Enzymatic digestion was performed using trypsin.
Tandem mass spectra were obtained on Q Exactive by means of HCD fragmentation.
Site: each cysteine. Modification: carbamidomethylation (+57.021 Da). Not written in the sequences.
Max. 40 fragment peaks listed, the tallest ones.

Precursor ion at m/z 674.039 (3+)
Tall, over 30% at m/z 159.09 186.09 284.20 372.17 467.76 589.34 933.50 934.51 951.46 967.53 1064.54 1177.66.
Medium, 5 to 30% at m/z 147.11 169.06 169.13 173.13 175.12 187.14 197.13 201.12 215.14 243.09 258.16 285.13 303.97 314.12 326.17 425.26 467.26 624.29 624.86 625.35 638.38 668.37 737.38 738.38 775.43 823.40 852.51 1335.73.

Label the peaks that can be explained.
y1 175.12; y3 425.26; y5 638.38; y7 852.51; y8 967.53; y10 1177.66; y10 2+ 589.34; y11 2+ 624.86; y12 1335.73; y12 2+ 668.37; b2 186.09; b3 372.17; b2-NH3 169.06; int(VT-CO) 173.13; int(TL-CO) 187.14; int(TL-H2O) 197.13; int(VT) 201.12; int(TL) 215.14; int(PLD) 326.17; immonium W 159.09

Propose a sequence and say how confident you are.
{"GQWVTLSAPLDTINVHLR": "99%"}